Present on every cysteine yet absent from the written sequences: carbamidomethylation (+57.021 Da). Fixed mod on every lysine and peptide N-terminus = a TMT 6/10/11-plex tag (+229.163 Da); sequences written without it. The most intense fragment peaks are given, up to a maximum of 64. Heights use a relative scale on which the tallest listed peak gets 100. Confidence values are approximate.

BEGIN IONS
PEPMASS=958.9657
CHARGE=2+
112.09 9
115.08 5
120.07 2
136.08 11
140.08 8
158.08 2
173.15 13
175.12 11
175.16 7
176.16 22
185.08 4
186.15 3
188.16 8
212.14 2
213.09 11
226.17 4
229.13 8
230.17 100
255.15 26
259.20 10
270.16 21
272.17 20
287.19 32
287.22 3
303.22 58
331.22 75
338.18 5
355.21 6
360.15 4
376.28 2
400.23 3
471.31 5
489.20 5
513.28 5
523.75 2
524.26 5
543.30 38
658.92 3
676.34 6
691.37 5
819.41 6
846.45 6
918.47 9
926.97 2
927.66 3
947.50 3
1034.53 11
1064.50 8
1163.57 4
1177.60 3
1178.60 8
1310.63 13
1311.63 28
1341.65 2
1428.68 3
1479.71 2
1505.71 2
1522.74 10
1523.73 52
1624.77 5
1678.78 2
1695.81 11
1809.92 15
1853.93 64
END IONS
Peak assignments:
m/z 175.12: y1+
m/z 272.17: y2+
m/z 331.22: b1+
m/z 543.30: b3+
m/z 819.41: b5+
m/z 1064.50: b8+
m/z 1177.60: b9+
m/z 255.15: y2-NH3+
m/z 355.21: y3-CH4SO+
m/z 513.28: y5-CH4SO+
m/z 676.34: y6-CH4SO+
m/z 846.45: y8-CH4SO+
m/z 947.50: y9-CH4SO+
m/z 1163.57: y11-CH4SO+
m/z 1310.63: y12-CH4SO+
m/z 303.22: a1+
m/z 360.15: PDF internal
m/z 489.20: PDFE internal
m/z 112.09: immonium R-NH3
m/z 136.08: immonium Y
m/z 230.17: cleaved tag
Top hit: TPDFESTGLYSAM(+15.99)PR 0.99
Modifications: oxidation on M13 | Monoisotopic mass: 1915.9189 Da | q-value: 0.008 | From protein: Glycine amidinotransferase, mitochondrial (GATM, P50440) | Observed mass: 1915.917 Da

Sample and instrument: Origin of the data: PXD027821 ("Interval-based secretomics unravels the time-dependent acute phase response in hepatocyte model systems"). organism=Homo sapiens. Recorded for this sample: material: secretome (cell culture supernatant). The protease used was trypsin. The instrument in this experiment was Q Exactive.